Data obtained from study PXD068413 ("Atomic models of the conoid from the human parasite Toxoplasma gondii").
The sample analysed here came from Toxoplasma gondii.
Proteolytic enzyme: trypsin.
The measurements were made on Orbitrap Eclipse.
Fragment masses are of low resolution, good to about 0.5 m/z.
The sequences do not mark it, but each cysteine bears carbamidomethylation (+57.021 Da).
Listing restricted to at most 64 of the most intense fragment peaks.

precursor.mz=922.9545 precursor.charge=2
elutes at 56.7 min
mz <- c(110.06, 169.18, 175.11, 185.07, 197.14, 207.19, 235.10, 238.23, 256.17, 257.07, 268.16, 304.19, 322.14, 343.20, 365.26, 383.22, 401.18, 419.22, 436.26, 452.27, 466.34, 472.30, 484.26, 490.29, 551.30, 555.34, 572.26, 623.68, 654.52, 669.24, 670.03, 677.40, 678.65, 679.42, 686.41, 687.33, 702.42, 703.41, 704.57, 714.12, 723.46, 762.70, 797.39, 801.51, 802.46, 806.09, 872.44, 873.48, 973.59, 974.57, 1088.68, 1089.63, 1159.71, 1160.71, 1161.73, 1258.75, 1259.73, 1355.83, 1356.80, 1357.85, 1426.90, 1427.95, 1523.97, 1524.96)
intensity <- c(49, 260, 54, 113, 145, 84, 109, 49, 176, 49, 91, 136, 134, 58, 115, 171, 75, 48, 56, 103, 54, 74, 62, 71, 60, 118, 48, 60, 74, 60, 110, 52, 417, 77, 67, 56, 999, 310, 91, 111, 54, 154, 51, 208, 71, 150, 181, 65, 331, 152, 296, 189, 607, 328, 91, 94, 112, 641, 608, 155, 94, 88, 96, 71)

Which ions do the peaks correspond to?
175.11,y1 +R
702.42,y6
801.51,y7 +V
973.59,y9 +TA
1088.68,y10 +D
1159.71,y11 +A
1258.75,y12 +V
1355.83,y13 +P
678.65,y13^2
1426.90,y14 +A
714.12,y14^2
1523.97,y15 +P
762.70,y15^2
806.09,y16^2 +S
235.10,b2 +SF
322.14,b3 +S
419.22,b4 +P
490.29,b5 +A
686.41,b7 +PV
401.18,b4-H2O
472.30,b5-H2O
207.19,a2
304.19,y2 or b3-H2O
872.44,y8 or b9
703.41,y6 13C
802.46,y7 13C
974.57,y9 13C
1089.63,y10 13C
1160.71,y11 13C
1356.80,y13 13C
1427.95,y14 13C
1524.96,y15 13C

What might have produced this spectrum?
SFSPAPVADTAVPTAEER
Confidence in the match: 99%
Other candidates: none close

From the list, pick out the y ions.
y1, y6, y7, y9, y10, y11, y12, y13, y14, y15 and y16.

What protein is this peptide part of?
Uncharacterized protein (TGME49_221390, S8GJE3), residues 320 to 337.